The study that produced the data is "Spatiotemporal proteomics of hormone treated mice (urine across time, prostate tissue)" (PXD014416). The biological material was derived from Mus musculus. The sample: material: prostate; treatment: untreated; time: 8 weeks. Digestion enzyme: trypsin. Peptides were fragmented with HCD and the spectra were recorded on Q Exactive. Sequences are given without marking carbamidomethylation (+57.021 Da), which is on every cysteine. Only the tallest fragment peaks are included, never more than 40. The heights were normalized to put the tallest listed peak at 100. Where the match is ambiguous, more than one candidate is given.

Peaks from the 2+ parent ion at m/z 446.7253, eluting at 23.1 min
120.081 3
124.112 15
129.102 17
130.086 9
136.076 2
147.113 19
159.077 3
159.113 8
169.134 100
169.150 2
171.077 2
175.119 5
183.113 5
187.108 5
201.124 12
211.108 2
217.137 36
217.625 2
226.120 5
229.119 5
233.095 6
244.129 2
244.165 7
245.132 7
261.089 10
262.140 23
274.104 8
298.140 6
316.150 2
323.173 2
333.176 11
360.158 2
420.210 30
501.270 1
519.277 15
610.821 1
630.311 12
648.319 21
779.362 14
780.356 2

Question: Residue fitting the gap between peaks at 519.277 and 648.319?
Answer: The step is 129.042; glutamate (E) has residue mass 129.043 and matches it.

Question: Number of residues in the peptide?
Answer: 8 residues long.

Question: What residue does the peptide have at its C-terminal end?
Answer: Lysine, symbol K.

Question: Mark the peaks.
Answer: 129.102: y(1)-H2O, 130.086: y(1)-NH3, 147.113: y(1), 159.077: int(SA), 159.113: int(VS-CO), 187.108: int(VS), 201.124: int(EV-CO), 211.108: int(EV-H2O), 217.137: a(2), 229.119: int(EV), 233.095: int(ME-CO), 244.129: y(2)-H2O, 245.132: b(2), 261.089: int(ME), 262.140: y(2), 274.104: int(SAD), 316.150: y(3)-NH3, 333.176: y(3), 360.158: int(MEV), 420.210: y(4), 501.270: y(5)-H2O, 519.277: y(5), 630.311: y(6)-H2O, 648.319: y(6), 779.362: y(7)

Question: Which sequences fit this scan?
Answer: LMEVSADK, secure

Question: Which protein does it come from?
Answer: Lupus La protein homolog (Ssb, P32067), residues 79 to 86.